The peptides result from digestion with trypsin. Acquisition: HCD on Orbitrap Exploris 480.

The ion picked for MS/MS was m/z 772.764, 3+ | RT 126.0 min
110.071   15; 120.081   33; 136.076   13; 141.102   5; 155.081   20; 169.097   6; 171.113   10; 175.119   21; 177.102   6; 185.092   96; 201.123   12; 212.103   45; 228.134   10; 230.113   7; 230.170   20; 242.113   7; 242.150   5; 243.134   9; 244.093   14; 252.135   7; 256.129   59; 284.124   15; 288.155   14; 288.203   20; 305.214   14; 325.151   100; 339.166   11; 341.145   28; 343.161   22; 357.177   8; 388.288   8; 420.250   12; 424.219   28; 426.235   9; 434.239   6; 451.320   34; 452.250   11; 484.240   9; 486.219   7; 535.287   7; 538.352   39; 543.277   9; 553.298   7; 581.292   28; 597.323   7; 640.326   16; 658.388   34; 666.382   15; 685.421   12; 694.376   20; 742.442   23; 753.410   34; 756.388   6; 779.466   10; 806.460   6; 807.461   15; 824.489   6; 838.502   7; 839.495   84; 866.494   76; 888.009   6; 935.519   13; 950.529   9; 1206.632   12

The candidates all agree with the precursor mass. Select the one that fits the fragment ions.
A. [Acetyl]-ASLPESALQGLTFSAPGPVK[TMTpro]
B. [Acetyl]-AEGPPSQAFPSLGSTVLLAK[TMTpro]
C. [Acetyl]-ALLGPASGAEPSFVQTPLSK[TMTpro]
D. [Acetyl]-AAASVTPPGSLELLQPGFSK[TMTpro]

The answer is D, [Acetyl]-AAASVTPPGSLELLQPGFSK[TMTpro]. Matched fragment ions of the b and y series: 1 for A, 1 for B, 2 for C and 11 for D.

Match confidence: very high, 99%
Peak annotations:
b4-18 325.151
b2 185.092
y5 839.495
b3 256.129
internal AAS-18 212.103
y2 538.352
y1 451.320
Imm-F 120.081
internal PPGSLE 581.292
b5-18 424.219
y4 742.442
b4 343.161
internal PG 155.081
b7 640.326
whole tag 305.214
internal SVT 288.155
y3 685.421
internal VT 201.123
y5^2 420.250
internal PPGS 339.166
internal PPGSL 452.250
a3 228.134
y6-17 950.529
internal LE 243.134
internal PGSLE 484.240
b6 543.277
internal AAS 230.113
internal PGSLEL 597.323
internal PGS 242.113
internal PPG 252.135
internal LQ 242.150